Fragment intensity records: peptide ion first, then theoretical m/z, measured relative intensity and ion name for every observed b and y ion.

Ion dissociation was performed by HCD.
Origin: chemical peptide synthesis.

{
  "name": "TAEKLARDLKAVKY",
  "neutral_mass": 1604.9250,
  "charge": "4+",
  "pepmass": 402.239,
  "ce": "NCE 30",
  "mz": [173.092,182.081,240.644,302.135,304.692,310.176,361.234,385.730,399.903,409.245,435.606,443.243,475.624,478.621,480.282,502.300,532.317,563.833,588.859,599.351,608.377,648.885,652.906,717.427],
  "intensity": [569,390,50,40,140,549,779,60,40,150,120,999,110,160,500,500,110,80,300,100,210,60,190,50],
  "label": ["b2","y1","y4²⁺","b3","y5²⁺","y2","y6²⁺","b7²⁺","b11³⁺","y3","y11³⁺","b8²⁺","b13³⁺","y12³⁺","y4","y13³⁺","y9²⁺","b10²⁺","y10²⁺","b11²⁺","y5","b12²⁺","y11²⁺","y12²⁺"]
}

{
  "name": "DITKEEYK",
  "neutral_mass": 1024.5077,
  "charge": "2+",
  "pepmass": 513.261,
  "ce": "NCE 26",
  "mz": [147.113,229.118,310.176,330.166,348.682,399.206,439.219,455.748,458.261,568.261,587.304,696.356,716.346,797.404,879.409],
  "intensity": [230,330,699,100,10,559,60,340,20,200,70,230,460,999,100],
  "label": ["y1","b2","y2","b3","y5²⁺","y6²⁺","y3","y7²⁺","b4","y4","b5","y5","b6","y6","b7"]
}

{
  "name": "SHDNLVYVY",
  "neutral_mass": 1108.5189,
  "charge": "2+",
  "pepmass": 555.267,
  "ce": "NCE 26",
  "mz": [182.081,281.150,333.664,340.125,415.196,444.213,454.168,464.730,567.252,666.321,829.384,928.452],
  "intensity": [569,250,80,10,150,40,20,20,170,639,999,350],
  "label": ["y1","y2","b6²⁺","b3","b7²⁺","y3","b4","b8²⁺","b5","b6","b7","b8"]
}

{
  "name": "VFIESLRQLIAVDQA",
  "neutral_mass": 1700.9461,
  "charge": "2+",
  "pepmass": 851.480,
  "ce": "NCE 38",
  "mz": [218.114,247.144,333.140,360.228,423.248,432.209,487.277,489.271,503.246,543.819,576.303,600.361,689.387,728.412,845.488,973.547,1013.574,1086.631,1126.658,1199.715,1213.690,1270.752,1369.820,1455.817,1484.847],
  "intensity": [391,999,378,162,27,54,351,81,40,95,54,27,40,40,364,567,81,891,95,607,95,837,230,81,391],
  "label": ["y2","b2","y3","b3","b7²⁺","y4","b8²⁺","b4","y5","b9²⁺","b5","b10²⁺","b6","y13²⁺","b7","b8","y9","b9","y10","b10","y11","b11","b12","y13","b13"]
}

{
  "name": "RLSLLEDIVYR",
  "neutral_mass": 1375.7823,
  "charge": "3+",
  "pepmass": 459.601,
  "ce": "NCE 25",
  "mz": [175.119,219.129,275.671,292.200,333.184,338.182,356.721,357.224,414.235,437.251,470.309,550.335,583.393,665.362,712.435,794.404,827.462,940.546],
  "intensity": [120,30,80,30,20,380,40,50,30,999,889,280,749,589,210,390,649,60],
  "label": ["y1","y3²⁺","y4²⁺","b5²⁺","y5²⁺","y2","b6²⁺","b3","b7²⁺","y3","b4","y4","b5","y5","b6","y6","b7","b8"]
}

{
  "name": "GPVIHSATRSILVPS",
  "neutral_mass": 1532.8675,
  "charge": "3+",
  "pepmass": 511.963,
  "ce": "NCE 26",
  "mz": [155.081,203.103,254.150,302.171,367.234,503.775,504.293,560.317,616.859,666.393,1232.711],
  "intensity": [10,959,30,10,20,60,50,180,999,909,20],
  "label": ["b2","y2","b3","y3","b4","b10²⁺","b5","b11²⁺","b12²⁺","b13²⁺","b12"]
}

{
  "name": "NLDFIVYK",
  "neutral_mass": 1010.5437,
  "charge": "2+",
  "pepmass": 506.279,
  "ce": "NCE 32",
  "mz": [147.113,228.134,310.176,343.161,409.245,449.258,490.230,522.329,669.397,784.424,897.508],
  "intensity": [300,310,749,80,509,10,30,170,370,999,100],
  "label": ["y1","b2","y2","b3","y3","y7²⁺","b4","y4","y5","y6","y7"]
}